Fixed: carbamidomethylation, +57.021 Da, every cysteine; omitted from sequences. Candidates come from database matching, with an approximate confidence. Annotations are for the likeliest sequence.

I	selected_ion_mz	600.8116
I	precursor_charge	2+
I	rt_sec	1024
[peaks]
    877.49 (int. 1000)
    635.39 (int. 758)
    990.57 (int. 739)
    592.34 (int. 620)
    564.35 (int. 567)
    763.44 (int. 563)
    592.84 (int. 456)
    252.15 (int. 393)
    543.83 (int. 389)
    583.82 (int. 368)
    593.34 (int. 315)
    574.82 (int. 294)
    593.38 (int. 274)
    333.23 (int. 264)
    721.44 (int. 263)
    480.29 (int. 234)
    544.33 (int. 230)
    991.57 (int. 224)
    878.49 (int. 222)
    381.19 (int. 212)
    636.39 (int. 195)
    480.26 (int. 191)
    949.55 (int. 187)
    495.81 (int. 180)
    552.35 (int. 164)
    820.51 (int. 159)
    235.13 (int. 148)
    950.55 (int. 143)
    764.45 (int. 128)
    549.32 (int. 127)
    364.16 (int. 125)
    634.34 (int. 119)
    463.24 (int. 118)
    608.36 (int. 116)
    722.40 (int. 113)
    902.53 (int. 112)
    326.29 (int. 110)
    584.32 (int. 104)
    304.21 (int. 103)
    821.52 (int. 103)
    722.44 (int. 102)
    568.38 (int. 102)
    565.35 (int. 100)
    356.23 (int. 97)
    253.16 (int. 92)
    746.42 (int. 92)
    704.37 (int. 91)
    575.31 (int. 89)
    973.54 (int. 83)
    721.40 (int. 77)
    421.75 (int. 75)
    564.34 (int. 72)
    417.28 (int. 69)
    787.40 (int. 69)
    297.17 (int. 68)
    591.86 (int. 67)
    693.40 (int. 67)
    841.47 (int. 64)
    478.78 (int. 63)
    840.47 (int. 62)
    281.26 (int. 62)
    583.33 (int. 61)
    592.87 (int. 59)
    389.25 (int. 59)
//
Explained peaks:
333.23	y2
608.36	y5
820.51	y7
949.55	y8
543.83	y9++
252.15	b2
381.19	b3
297.17	b5++
235.13	b2-NH3
364.16	b3-NH3
575.31	b5-H2O
693.40	a7
840.47	a8
463.24	b4-NH3 or y3-NH3
480.26	b4 or y3
704.37	b7-NH3 or y6-NH3
721.44	y6 or b7
591.86	p-H2O++
821.52	y7 M+1
950.55	y8 M+1
Best hit: NHEVLGAFWK
Conf.: almost certain
Calculated mass: 1199.6087 Da | Mass error: -0.1 ppm | Bonds covered: 5 of 9 | Organism: Saccharomyces cerevisiae | Order taken from the database: V4-L5, G6-F8, W9-K10

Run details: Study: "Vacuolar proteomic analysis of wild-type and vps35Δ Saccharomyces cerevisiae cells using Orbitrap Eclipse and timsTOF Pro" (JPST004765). The sample was prepared from Saccharomyces cerevisiae. Conditions of this sample: strain: BY4741; material: isolated vacuoles; genotype: vps35 deletion; time: stationary phase. Protease: trypsin. The fragment scans are low resolution (about ±0.5 m/z).